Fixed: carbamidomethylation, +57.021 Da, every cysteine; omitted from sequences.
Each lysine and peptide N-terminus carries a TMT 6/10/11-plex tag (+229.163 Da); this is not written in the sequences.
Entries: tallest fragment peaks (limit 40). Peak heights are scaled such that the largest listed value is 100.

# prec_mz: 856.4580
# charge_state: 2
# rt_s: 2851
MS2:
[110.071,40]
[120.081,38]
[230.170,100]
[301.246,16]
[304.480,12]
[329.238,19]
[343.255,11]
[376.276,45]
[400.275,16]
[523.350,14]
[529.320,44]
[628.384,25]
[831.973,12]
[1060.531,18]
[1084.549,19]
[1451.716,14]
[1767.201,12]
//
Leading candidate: VAEVWMDEFK - 0.99
Modified residues: only the fixed ones
Calculated monoisotopic mass: 1710.9057 Da
Precursor mass error: -2.5 ppm
Share of listed intensity explained: 78%
Bond coverage: 7 of 9
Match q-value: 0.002
Protein: Polypeptide N-acetylgalactosaminyltransferase 18 (GALNT18, Q6P9A2)
Residues: 405-414
Organism: Homo sapiens
Observed mass: 1710.901 Da
Order not shown by the fragments: W5-D7
Peak assignments:
230.170,tag ion
376.276,y1
529.320,b3
120.081,imm(F)
628.384,b4
1084.549,y6
329.238,b1
1060.531,b7
400.275,b2
301.246,a1
523.350,y2

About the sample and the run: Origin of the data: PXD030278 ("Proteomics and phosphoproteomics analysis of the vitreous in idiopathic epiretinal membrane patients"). Sample species: Homo sapiens. Conditions of this sample: material: vitreous humor. Proteins were proteolysed with trypsin. Instrument = Orbitrap Exploris 480; fragmentation = HCD.